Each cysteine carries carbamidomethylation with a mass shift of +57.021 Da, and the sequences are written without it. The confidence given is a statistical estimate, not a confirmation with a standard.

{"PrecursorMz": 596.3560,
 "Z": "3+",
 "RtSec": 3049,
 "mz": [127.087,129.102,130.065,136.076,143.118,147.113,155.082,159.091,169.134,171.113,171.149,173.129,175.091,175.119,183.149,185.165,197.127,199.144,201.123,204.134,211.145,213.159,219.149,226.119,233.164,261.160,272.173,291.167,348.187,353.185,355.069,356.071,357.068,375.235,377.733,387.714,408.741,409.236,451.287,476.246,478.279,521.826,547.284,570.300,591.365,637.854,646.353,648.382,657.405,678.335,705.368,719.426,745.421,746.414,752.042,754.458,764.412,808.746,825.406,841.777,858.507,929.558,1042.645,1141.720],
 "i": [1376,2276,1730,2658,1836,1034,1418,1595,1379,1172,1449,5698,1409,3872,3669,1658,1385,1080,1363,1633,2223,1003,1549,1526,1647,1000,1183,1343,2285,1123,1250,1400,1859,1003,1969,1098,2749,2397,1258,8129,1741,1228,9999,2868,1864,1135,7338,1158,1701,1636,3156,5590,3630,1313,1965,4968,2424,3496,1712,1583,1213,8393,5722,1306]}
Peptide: AAVVHIGAPLLVVAGAGSGK
ID confidence: 99%
Molecular formula: C81H139N23O22; Theoretical neutral mass: 1786.0465 Da; Precursor mass error: -0.2 ppm; Bonds covered: 14 of 19; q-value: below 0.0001; Organism: Frankia alni; Measured neutral mass: 1786.046 Da
Explained peaks: {"147.113": "y1", "204.134": "y2", "291.167": "y3", "348.187": "y4", "476.246": "y6", "547.284": "y7", "646.353": "y8", "745.421": "y9", "858.507": "y10", "478.279": "b5", "591.365": "b6", "648.382": "b7", "719.426": "b8", "408.741": "b9^2+", "929.558": "b10", "1042.645": "b11", "521.826": "b11^2+", "1141.720": "b12", "129.102": "y1-H2O", "143.118": "int(AV-CO)", "171.113": "int(AV)", "171.149": "int(VV-CO)", "183.149": "int(PL-CO)", "185.165": "int(LV-CO)", "199.144": "int(VV)", "211.145": "int(PL)", "213.159": "int(LV)", "226.119": "int(GAP)"}

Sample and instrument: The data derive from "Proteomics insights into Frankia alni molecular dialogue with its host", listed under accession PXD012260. This one is from Frankia alni ACN14a. Sample details: strain: ACN14a. The sample was digested using trypsin. Instrument = Q Exactive.